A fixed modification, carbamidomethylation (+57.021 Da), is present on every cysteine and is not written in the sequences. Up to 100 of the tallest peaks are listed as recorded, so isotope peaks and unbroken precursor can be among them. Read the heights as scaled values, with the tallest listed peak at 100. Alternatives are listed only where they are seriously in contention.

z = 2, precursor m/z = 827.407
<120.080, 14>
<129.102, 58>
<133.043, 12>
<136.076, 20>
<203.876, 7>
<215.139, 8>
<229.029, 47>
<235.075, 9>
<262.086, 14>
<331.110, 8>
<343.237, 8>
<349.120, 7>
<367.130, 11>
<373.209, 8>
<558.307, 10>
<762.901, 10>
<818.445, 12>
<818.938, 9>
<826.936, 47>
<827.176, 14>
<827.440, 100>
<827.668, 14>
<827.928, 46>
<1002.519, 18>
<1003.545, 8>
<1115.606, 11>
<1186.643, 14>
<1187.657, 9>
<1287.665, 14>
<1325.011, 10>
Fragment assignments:
133.04 → imm C(cam)
136.08 → imm Y
343.24 → b3
349.12 → y3-H2O
367.13 → y3
558.31 → b10++
1002.52 → b9
1115.61 → b10
1186.64 → b11
Proposed sequence: KLTPGEVYNLATCST
ID confidence: 90%
Mods: only the fixed ones
Molecular formula: C71H116N18O25S
Calculated mass: 1652.8080 Da
Bonds covered: 5 of 14
Protein: Neuronal pentraxin-1 (NPTX1, Q15818)
Position in protein: 385-399
Protein's organism: Homo sapiens

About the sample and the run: Species sampled: Homo sapiens. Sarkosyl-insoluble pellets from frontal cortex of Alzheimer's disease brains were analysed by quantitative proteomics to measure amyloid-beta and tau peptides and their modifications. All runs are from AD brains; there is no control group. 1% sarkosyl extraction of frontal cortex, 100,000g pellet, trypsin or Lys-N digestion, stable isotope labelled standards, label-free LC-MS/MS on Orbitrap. Sample details: material: frontal cortex; clinical group: Alzheimer's disease. Digestion protease: Lys-N. Acquisition: HCD on Orbitrap Eclipse.